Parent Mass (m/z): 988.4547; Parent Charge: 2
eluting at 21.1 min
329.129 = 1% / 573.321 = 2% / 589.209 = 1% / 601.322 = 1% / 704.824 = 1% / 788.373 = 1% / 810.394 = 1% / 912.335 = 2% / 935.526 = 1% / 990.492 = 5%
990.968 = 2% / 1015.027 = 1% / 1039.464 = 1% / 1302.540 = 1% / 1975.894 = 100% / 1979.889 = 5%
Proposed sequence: C[+39.9949]GGVTMEGHEFLTSLQAR
Estimated confidence: 0.35
Annotated peaks: b6 589.209, y10 2+ 601.322, y14 2+ 810.394, b9 912.335, y8 935.526, parent 1975.894

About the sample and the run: Taxonomy: Akkermansia muciniphila ATCC BAA-835. The sample: strain: ATCC BAA-835; treatment: monoculture; medium: BHI base medium; material: cell pellet; time: 24 h. Proteolysis: trypsin. Instrument: timsTOF Pro.